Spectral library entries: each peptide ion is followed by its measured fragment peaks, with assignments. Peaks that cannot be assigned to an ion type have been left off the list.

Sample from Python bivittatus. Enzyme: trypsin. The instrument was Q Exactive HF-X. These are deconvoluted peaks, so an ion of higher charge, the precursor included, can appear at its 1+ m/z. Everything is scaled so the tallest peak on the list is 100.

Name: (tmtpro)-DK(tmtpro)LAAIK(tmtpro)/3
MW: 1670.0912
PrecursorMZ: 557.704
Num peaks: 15
305.214 48 intact tag
433.310 15 y1-18
451.320 100 y1
564.404 62 y2
635.441 61 y3
706.478 44 y4
819.562 17 y5
852.543 14 b2
937.632 25 a3
965.628 29 b3
1008.669 15 a4
1036.666 81 b4
1079.707 14 a5
1107.702 90 b5
1220.785 39 b6
Confidence: 95%

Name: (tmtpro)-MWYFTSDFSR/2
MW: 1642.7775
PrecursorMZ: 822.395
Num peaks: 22
112.087 7 R-17 immonium
120.081 91 F immonium
136.076 35 Y immonium
158.092 14 y1-17
159.092 9 W immonium
175.119 63 y1
245.126 8 y2-17
305.215 98 intact tag
408.261 9 a1
409.220 90 y3
436.256 40 b1
524.248 6 y4
594.340 6 a2
622.336 18 b2
712.325 9 y6
785.397 24 b3
859.394 10 y7
932.467 11 b4
1022.459 16 y8
1208.540 30 y9
1235.572 17 b7
1643.788 100 precursor
Confidence: 99%

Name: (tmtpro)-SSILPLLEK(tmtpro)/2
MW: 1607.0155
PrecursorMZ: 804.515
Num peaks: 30
183.149 2 int LP-28
211.144 3 int LP
305.214 21 intact tag
364.252 2 a1
392.246 13 b1
451.287 2 a2
451.320 42 y1
453.271 3 int PLLE
461.268 3 b2-18
479.278 19 b2
562.353 5 y2-18
564.368 16 a3
574.353 7 b3-18
580.362 22 y2
592.363 45 b3
677.452 7 a4
687.435 2 b4-18
693.446 17 y3
705.447 71 b4
802.499 4 b5
806.531 3 y4
887.589 4 a6
903.583 79 y5
915.583 14 b6
1016.668 17 y6
1028.667 8 b7
1129.753 3 y7
1157.710 8 b8
1216.786 5 y8
1608.022 100 precursor
Confidence: 99%